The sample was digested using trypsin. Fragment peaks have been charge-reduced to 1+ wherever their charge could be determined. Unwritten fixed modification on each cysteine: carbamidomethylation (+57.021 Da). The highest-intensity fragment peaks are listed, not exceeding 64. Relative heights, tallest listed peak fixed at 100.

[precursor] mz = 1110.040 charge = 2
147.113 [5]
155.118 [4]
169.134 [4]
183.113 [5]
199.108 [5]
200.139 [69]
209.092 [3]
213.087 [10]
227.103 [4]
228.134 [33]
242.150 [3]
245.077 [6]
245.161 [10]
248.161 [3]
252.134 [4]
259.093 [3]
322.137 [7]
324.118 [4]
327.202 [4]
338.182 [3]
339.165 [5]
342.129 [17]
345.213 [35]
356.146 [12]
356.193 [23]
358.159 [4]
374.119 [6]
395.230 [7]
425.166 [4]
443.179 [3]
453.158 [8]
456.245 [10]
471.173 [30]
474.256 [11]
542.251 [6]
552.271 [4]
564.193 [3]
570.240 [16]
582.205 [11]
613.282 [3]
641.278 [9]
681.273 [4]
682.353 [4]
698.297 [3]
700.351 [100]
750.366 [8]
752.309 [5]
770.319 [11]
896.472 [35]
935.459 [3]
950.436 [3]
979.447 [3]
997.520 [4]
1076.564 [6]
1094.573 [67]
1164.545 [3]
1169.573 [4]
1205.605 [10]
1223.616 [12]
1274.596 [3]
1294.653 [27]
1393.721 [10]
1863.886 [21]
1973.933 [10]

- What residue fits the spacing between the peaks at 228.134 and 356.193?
  The two peaks differ by 128.059; this matches glutamine (Q), residue mass 128.059.

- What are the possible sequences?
  NIQPDEEVAEPTPVPEEPTK (confident, 99%)

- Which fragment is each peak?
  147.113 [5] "y1"
155.118 [4] "unknown"
169.134 [4] "unknown"
183.113 [5] "unknown"
199.108 [5] "int PT"
200.139 [69] "a2"
209.092 [3] "int EP-H2O"
213.087 [10] "int PD"
227.103 [4] "int EP"
228.134 [33] "b2"
242.150 [3] "int IQ"
245.077 [6] "int DE"
245.161 [10] "unknown"
248.161 [3] "y2"
252.134 [4] "unknown"
259.093 [3] "int EE"
322.137 [7] "unknown"
324.118 [4] "int PDE-H2O"
327.202 [4] "y3-H2O"
338.182 [3] "b3-H2O"
339.165 [5] "b3-NH3"
342.129 [17] "int PDE"
345.213 [35] "y3"
356.146 [12] "int PEE"
356.193 [23] "b3"
358.159 [4] "int EEV"
374.119 [6] "int DEE"
395.230 [7] "int PTPV"
425.166 [4] "unknown"
443.179 [3] "unknown"
453.158 [8] "unknown"
456.245 [10] "y4-H2O"
471.173 [30] "int PDEE"
474.256 [11] "y4"
542.251 [6] "unknown"
552.271 [4] "int PVPEE"
564.193 [3] "unknown"
570.240 [16] "int PDEEV"
582.205 [11] "unknown"
613.282 [3] "unknown"
641.278 [9] "int PDEEVA"
681.273 [4] "unknown"
682.353 [4] "unknown"
698.297 [3] "unknown"
700.351 [100] "y6"
750.366 [8] "unknown"
752.309 [5] "unknown"
770.319 [11] "unknown"
896.472 [35] "y8"
935.459 [3] "unknown"
950.436 [3] "unknown"
979.447 [3] "unknown"
997.520 [4] "y9"
1076.564 [6] "y10-H2O"
1094.573 [67] "y10"
1164.545 [3] "unknown"
1169.573 [4] "unknown"
1205.605 [10] "y11-H2O"
1223.616 [12] "y11"
1274.596 [3] "unknown"
1294.653 [27] "y12"
1393.721 [10] "y13"
1863.886 [21] "y17"
1973.933 [10] "y18-H2O"

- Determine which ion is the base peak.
  m/z 700.351, ion y6, the last 6 residues (PEEPTK), charge 1+.

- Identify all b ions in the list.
  b2 and b3.